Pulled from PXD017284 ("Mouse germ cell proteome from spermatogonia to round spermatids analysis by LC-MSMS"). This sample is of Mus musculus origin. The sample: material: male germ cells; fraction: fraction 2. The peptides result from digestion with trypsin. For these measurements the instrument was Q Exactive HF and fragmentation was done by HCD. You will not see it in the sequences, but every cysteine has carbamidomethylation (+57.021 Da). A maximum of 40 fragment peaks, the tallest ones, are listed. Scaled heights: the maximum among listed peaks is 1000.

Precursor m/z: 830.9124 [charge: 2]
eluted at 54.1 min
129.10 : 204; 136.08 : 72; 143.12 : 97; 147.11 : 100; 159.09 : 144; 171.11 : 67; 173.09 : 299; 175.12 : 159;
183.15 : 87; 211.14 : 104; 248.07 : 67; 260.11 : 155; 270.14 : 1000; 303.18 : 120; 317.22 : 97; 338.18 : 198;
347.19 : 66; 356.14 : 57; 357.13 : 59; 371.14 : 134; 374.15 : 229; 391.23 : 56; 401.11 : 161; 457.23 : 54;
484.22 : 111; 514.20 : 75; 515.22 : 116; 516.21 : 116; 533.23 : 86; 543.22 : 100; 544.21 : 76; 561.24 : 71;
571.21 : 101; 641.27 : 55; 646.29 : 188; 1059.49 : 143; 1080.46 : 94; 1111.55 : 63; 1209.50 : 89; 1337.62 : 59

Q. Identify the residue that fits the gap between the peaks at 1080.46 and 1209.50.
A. The step is 129.04; glutamate (E) has residue mass 129.04 and matches it.

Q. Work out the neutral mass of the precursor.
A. The neutral mass is 1659.810 Da, from (m/z − 1.00728) × 2.

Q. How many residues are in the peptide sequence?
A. It has 13 residues.

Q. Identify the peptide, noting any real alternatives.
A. LPLKESFTYEDYR
Assignment confidence: high, 99%
Other possibilities: none in contention

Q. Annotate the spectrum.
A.
175.12,y1
338.18,y2
1080.46,y8
1209.50,y9
211.14,b2
183.15,a2
136.08,imm. Y